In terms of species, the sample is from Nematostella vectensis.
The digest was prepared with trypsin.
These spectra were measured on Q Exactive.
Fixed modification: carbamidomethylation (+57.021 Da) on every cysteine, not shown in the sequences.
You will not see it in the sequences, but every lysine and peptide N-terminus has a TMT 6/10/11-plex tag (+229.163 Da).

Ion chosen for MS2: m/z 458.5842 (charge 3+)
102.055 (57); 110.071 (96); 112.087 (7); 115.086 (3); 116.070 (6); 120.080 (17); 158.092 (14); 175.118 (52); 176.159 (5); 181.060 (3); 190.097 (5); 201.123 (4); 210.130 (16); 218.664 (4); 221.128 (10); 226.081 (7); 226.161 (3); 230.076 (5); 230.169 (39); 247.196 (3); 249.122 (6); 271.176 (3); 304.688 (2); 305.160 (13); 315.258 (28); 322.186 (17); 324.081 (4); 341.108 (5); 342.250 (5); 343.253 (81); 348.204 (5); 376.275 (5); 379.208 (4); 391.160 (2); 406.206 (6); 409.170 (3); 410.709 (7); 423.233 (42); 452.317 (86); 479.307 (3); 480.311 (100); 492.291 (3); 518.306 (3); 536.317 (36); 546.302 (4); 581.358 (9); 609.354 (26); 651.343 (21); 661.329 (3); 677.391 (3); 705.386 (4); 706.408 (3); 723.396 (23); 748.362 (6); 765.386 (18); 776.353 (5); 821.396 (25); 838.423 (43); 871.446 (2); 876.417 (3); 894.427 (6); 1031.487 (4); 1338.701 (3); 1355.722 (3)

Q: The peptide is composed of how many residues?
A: Length: 9 residues.

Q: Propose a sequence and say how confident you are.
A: IHENDLTFR [99%]

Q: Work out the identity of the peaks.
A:
ion	m/z
Imm-E	102.055
Imm-H	110.071
Imm-R-NH3	112.087
Imm-F	120.080
y1-NH3	158.092
y1	175.118
int TF-CO	221.128
int ND	230.076
tag ion	230.169
int TF	249.122
y2-NH3	305.160
a1	315.258
y2	322.186
b1	343.253
y3-NH3	406.206
b5-H2O²⁺	410.709
y3	423.233
a2	452.317
b2	480.311
y4-H2O	518.306
y4	536.317
a3	581.358
b3	609.354
y5	651.343
b4-H2O	705.386
b4	723.396
y6-NH3	748.362
y6	765.386
b5-NH3	821.396
b5	838.423
y7-H2O	876.417
y7	894.427
y8	1031.487

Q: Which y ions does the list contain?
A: y1, y2, y3, y4, y5, y6, y7 and y8.

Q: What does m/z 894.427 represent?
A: What appears at m/z 894.427 is y7, namely the last 7 residues (ENDLTFR), charge 1+.

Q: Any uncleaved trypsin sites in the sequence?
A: No missed cleavages.